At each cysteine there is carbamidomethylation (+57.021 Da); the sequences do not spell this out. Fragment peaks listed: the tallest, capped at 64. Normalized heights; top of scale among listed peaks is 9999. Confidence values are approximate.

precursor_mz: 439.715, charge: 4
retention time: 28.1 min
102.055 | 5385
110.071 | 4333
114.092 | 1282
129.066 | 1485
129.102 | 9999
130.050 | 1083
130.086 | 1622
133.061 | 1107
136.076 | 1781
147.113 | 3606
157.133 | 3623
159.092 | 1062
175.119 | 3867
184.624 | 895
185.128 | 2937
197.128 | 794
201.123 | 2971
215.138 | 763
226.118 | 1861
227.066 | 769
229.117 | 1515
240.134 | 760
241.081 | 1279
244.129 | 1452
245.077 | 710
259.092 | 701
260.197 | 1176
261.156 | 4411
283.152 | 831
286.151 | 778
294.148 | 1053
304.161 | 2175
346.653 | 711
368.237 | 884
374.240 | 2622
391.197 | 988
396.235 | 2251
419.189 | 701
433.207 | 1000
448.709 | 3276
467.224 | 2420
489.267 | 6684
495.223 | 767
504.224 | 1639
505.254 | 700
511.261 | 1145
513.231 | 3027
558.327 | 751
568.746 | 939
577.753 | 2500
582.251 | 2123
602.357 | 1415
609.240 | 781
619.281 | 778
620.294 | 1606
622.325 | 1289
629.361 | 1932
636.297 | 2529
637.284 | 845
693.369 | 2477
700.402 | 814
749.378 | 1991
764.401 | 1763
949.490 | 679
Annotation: 129.102 [y1-H2O], 489.267 [y4], 102.055 [E immonium], 261.156 [y2], 110.071 [H immonium], 147.113 [y1], 448.709 [b7++], 513.231 [b8++], 374.240 [y3], 577.753 [b9++], 504.224 [b8-H2O++], 130.086 [y1-NH3], 244.129 [y2-NH3], 602.357 [y5], 391.197 [b6++], 568.746 [b9-H2O++]
First choice: HKKEEEDEELDLNK (almost certain)
PTMs: none
Formula: C73H118N20O30
Calculated monoisotopic mass: 1754.8323 Da
Bond coverage: 8 of 13
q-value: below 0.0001
Precursor neutral mass: 1754.831 Da
Order taken from the database: H1-E6

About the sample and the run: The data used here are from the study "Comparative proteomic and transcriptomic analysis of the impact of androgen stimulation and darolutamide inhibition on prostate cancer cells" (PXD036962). Sampled organism(s): Homo sapiens. Experimental condition: strain: VCaP; material: prostate cancer cell line. Peptides were generated by digestion with trypsin. MS/MS on Q Exactive Plus, fragmentation by HCD.